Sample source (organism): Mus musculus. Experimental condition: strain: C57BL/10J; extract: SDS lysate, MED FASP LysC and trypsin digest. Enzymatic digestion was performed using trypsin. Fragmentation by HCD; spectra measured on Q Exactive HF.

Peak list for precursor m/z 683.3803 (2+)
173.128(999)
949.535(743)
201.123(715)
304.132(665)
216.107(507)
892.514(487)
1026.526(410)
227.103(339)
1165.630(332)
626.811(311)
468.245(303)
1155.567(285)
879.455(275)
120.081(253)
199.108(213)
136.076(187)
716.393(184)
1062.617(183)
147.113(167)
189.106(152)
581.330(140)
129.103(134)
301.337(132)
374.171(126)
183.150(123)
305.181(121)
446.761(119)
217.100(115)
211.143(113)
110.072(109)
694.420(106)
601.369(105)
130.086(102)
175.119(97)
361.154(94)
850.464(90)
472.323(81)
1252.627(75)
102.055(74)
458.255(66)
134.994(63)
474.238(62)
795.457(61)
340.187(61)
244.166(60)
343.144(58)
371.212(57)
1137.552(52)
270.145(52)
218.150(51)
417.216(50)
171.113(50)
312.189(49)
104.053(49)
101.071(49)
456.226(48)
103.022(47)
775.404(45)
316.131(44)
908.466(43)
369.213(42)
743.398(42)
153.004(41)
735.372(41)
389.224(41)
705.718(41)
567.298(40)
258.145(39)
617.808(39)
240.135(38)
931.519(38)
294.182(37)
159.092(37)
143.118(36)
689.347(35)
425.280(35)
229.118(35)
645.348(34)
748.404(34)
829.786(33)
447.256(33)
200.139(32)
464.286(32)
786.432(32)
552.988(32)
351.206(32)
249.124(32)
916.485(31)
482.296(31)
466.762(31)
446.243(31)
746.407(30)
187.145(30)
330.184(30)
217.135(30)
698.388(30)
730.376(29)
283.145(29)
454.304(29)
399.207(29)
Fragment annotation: y1 147.11 | y2 218.15 | y3 305.18 | y4 468.25 | y5 581.33 | y6 694.42 | y7 795.46 | y8 892.51 | y8(2+) 446.76 | y9 949.54 | y10 1062.62 | y11 1165.63 | b2 201.12 | b3 304.13 | b4 417.22 | b5 474.24 | y1-18 129.10 | y1-17 130.09 | y2-18 200.14 | y9-18 931.52 | y9-17(2+) 466.76 | b4-18 399.21 | b5-18 456.23 | a2 173.13 | a4 389.22 | a5 446.24 | int LG-28 143.12 | int LG 171.11 | int LC-28 189.11 | int PT 199.11 | int LC 217.10 | int LCL 330.18 | int LGPT 369.21 | imm. Y 136.08
Peptide call: SLCLGPTLIYSAK
Chance of being right: 90%
Formula: C62H104N14O18S | Monoisotopic mass: 1364.7374 Da | Error: +6.3 ppm | Cleavages seen: 11 of 12 | Protein: Succinate dehydrogenase cytochrome b560 subunit, mitochondrial (Sdhc, Q9CZB0) | Residues: 105-117 | Protein's organism: Mus musculus | Precursor neutral mass: 1364.746 Da